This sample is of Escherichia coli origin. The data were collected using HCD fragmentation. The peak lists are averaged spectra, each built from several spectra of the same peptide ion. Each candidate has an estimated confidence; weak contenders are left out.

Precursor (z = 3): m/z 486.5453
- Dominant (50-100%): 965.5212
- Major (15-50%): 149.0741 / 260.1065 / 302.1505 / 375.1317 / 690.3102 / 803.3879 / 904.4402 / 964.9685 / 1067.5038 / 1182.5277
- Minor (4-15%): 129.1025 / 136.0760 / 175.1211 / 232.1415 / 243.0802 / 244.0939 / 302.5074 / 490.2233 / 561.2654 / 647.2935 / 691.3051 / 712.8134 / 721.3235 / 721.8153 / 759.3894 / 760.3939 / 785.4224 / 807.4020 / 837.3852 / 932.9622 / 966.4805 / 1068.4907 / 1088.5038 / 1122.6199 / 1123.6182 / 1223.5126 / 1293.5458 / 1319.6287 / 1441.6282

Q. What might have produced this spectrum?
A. M(+15.99)QDYTLEAEEGR
Certainty: confident
Competing matches: -

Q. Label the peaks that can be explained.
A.
136.0760  immonium Y
175.1211  y1
232.1415  y2
490.2233  y4
561.2654  y5
647.2935  y11-17^2+
690.3102  y6
691.3051  y6 M+1
803.3879  y7
904.4402  y8
1067.5038  y9
1068.4907  y9 M+1
1182.5277  y10
1293.5458  y11-17

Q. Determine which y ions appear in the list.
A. y1, y2, y4, y5, y6, y7, y8, y9 and y10.